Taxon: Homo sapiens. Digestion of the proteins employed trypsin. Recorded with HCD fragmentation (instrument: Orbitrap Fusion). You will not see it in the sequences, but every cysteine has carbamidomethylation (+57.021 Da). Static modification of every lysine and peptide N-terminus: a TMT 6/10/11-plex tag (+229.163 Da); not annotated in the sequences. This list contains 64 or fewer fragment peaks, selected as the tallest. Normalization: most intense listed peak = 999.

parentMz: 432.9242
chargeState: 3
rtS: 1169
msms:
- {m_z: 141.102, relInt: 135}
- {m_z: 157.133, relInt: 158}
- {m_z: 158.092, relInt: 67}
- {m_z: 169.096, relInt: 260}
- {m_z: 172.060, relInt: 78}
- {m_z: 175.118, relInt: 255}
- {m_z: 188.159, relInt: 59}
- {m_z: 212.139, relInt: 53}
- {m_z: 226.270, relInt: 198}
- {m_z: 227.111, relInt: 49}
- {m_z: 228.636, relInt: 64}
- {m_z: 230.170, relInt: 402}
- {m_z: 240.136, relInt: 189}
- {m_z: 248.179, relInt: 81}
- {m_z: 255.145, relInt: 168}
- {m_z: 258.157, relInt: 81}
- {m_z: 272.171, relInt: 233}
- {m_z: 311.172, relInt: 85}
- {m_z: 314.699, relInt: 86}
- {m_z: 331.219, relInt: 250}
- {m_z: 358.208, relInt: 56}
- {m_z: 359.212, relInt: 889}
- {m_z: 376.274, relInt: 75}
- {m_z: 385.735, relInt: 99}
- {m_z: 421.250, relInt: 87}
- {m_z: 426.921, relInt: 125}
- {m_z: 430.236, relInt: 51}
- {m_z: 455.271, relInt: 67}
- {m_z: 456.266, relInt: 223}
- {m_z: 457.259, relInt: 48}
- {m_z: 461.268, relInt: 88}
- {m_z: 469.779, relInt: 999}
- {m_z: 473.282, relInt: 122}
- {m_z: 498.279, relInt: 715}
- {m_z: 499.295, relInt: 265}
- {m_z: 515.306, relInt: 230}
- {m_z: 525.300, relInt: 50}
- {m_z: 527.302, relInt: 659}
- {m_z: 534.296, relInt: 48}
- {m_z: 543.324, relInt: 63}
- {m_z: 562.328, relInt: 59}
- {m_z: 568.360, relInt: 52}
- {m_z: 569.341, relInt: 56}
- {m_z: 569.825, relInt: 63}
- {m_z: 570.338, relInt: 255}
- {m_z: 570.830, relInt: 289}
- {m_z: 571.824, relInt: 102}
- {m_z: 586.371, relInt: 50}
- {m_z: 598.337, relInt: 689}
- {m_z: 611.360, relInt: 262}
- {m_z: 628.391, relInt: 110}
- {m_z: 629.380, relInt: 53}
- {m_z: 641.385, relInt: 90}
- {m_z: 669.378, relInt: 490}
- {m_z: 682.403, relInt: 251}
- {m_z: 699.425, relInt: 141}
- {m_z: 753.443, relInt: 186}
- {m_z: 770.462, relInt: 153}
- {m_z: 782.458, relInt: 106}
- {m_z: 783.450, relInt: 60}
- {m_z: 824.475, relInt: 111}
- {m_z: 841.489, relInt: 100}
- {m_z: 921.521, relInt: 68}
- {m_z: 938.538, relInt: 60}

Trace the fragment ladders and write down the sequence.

Neutral mass 1295.751 Da (precursor m/z 432.9242, 3+).

Reading the y ions from the C-terminus, with water plus a proton (19.018) as the start:
y1 175.118: +156.100 = R
y2 272.171: +97.053 = P
y4 515.306: +243.135 = tentatively R + S, order unknown
y5 628.391: +113.085 = L/I
y6 699.425: +71.034 = A
y7 770.462: +71.037 = A
y8 841.489: +71.027 = A
y9 938.538: +97.049 = P
Gap between the last y ion and the whole peptide (MH+): 358.22 = E with the terminal +229.16

Series: b; read from: N-terminus; start: a proton (1.007):
b1 359.212: +358.205 = E with the terminal +229.16
b2 456.266: +97.054 = P
b3 527.302: +71.036 = A
b4 598.337: +71.035 = A
b5 669.378: +71.041 = A
b6 782.458: +113.080 = L/I

Sequence with mass gaps: EPAAAL(243.135 Da)PR. Mass does not tell L from I, so L stands for either.

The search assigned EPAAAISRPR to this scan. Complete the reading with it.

SR weighs 243.133, for the gap of 243.135.
Peptide mass: 1295.751 Da (calculated).

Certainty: high
Labelled peaks: {"int(PA-CO)": 141.102, "y(1)-NH3": 158.092, "int(PA)": 169.096, "y(1)": 175.118, "intact tag": 230.170, "int(PAA)": 240.136, "y(2)-NH3": 255.145, "y(4)²⁺": 258.157, "y(2)": 272.171, "int(PAAA)": 311.172, "y(5)²⁺": 314.699, "a(1)": 331.219, "b(1)": 359.212, "y(7)²⁺": 385.735, "y(8)²⁺": 421.250, "precursor-H2O³⁺": 426.921, "b(2)": 456.266, "y(9)-NH3²⁺": 461.268, "y(9)²⁺": 469.779, "y(4)-NH3": 498.279, "y(4)": 515.306, "b(3)": 527.302, "b(4)": 598.337, "y(5)-NH3": 611.360, "y(5)": 628.391, "a(5)": 641.385, "b(5)": 669.378, "y(6)-NH3": 682.403, "y(6)": 699.425, "y(7)-NH3": 753.443, "y(7)": 770.462, "b(6)": 782.458, "y(8)-NH3": 824.475, "y(8)": 841.489, "y(9)-NH3": 921.521, "y(9)": 938.538}